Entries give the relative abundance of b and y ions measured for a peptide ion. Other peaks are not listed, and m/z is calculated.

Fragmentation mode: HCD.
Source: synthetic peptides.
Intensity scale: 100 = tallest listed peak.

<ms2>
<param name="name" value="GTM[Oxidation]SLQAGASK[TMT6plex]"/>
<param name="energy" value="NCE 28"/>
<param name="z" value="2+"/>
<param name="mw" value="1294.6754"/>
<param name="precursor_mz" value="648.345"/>
<masses>306.112 376.276 393.144 463.308 506.228 534.345 569.310 591.366 634.286 662.403 705.324 762.345 790.462 833.382 903.546 990.578</masses>
<heights>7 16 9 45 17 20 7 100 15 79 23 7 82 6 14 12</heights>
<label>"b3" "y1" "b4" "y2" "b5" "y3" "y9 2+" "y4" "b6" "y5" "b7" "b8" "y6" "b9" "y7" "y8"</label>
</ms2>

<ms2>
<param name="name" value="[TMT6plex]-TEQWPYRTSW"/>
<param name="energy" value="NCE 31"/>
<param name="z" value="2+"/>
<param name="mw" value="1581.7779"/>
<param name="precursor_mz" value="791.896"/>
<masses>205.097 292.129 331.218 460.260 588.319 595.811 646.335 774.398 809.394 871.451 995.473 1034.514 1123.532 1252.575</masses>
<heights>28 12 31 42 77 26 10 100 74 8 32 14 30 25</heights>
<label>"y1" "y2" "b1" "b2" "b3" "b7 2+" "b8 2+" "b4" "y6" "b5" "y7" "b6" "y8" "y9"</label>
</ms2>

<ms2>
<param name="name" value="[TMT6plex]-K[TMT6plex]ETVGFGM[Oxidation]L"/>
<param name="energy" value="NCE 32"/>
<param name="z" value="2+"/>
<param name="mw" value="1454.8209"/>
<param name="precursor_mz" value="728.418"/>
<masses>132.102 279.137 336.159 458.797 487.308 540.249 560.842 587.428 589.353 662.870 716.471 817.518 916.587 973.608 1120.677 1177.698</masses>
<heights>3 9 5 27 43 2 53 7 100 32 7 12 11 14 9 9</heights>
<label>"y1" "y2" "y3" "b4 2+" "b5 2+" "y5" "b6 2+" "b1" "b7 2+" "b8 2+" "b2" "b3" "b4" "b5" "b6" "b7"</label>
</ms2>

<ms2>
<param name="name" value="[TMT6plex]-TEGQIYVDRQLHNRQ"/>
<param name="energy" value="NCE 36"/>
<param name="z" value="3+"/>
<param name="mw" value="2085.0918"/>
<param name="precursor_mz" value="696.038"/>
<masses>303.178 331.218 417.220 460.260 476.265 517.282 554.279 645.341 646.346 667.363 710.375 758.425 766.917 795.422 813.927 835.447 878.448 892.468 921.488 1135.583</masses>
<heights>8 17 17 25 100 8 25 83 42 25 25 58 33 17 25 25 17 25 25 25</heights>
<label>"y2" "b1" "y3" "b2" "y7 2+" "b3" "y4" "b4" "b9 2+" "y5" "b10 2+" "b5" "b11 2+" "y6" "y13 2+" "b12 2+" "y14 2+" "b13 2+" "b6" "b8"</label>
</ms2>

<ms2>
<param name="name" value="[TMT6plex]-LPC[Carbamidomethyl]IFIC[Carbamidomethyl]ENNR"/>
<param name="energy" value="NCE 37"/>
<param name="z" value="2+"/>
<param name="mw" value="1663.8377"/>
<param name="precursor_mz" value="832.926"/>
<masses>175.119 289.162 343.254 403.205 440.307 532.247 600.338 661.803 692.278 713.422 805.362 860.490 952.431 973.574 1065.515 1133.605 1225.545 1262.647 1322.598</masses>
<heights>20 6 100 21 3 8 15 3 17 19 14 20 25 7 14 2 11 2 100</heights>
<label>"y1" "y2" "b1" "y3" "b2" "y4" "b3" "y10 2+" "y5" "b4" "y6" "b5" "y7" "b6" "y8" "b7" "y9" "b8" "y10"</label>
</ms2>

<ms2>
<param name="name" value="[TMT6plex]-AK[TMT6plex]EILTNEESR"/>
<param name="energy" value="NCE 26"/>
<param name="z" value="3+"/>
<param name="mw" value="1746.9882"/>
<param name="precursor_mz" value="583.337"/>
<masses>175.119 262.151 391.194 394.258 450.800 507.342 557.865 614.887 679.408 724.401 735.327 743.930 787.445 848.411 961.495 1090.537</masses>
<heights>14 54 11 17 20 12 8 8 31 4 5 100 13 10 5 4</heights>
<label>"y1" "y2" "y3" "b3 2+" "b4 2+" "b5 2+" "b6 2+" "b7 2+" "b8 2+" "y10 2+" "y6" "b9 2+" "b10 2+" "y7" "y8" "y9"</label>
</ms2>

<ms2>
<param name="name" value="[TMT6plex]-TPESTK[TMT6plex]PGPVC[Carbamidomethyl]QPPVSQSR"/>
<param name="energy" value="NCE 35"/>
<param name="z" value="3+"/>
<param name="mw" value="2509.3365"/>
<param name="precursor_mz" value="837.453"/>
<masses>175.119 262.151 331.218 337.185 385.711 390.210 477.242 551.829 557.313 576.310 600.355 627.817 628.866 644.345 656.327 673.363 677.393 704.854 726.927 745.393 770.416 806.942 870.971 883.483 898.474 934.007 977.523 1017.558 1042.044 1058.505 1090.570 1102.651 1157.573 1168.620 1254.626 1311.647 1408.700 1740.935 1954.038</masses>
<heights>17 6 76 2 5 4 14 57 12 2 3 2 22 7 3 23 2 7 18 9 90 13 31 9 16 3 11 2 3 29 45 13 6 6 20 16 100 1 1</heights>
<label>"y1" "y2" "b1" "y6 2+" "y7 2+" "y3" "y4" "b6 2+" "b3" "y5" "b7 2+" "y11 2+" "b8 2+" "b4" "y12 2+" "y6" "b9 2+" "y13 2+" "b10 2+" "b5" "y7" "b11 2+" "b12 2+" "y14 2+" "y8" "y15 2+" "y16 2+" "b15 2+" "y17 2+" "y9" "y18 2+" "b6" "y10" "b18 2+" "y11" "y12" "y13" "b12" "y16"</label>
</ms2>

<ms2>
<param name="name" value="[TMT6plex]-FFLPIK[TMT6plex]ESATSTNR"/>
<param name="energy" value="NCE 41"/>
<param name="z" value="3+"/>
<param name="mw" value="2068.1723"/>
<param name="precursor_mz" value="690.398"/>
<masses>175.119 289.162 377.239 390.210 477.242 524.307 578.289 602.897 611.833 637.391 649.326 667.418 668.375 710.934 716.901 734.444 736.358 746.452 773.444 796.976 840.492 846.978 847.528 865.401 891.016 948.038 1222.659 1335.743 1432.796 1545.880</masses>
<heights>39 6 77 5 6 100 8 15 8 74 8 15 4 16 59 5 30 11 14 6 3 13 13 18 1 7 9 4 25 2</heights>
<label>"y1" "y2" "b1" "y3" "y4" "b2" "y5" "b6 2+" "y9 2+" "b3" "y6" "b7 2+" "y10 2+" "b8 2+" "y11 2+" "b4" "y7" "b9 2+" "y12 2+" "b10 2+" "b11 2+" "y13 2+" "b5" "y8" "b12 2+" "b13 2+" "y9" "y10" "y11" "y12"</label>
</ms2>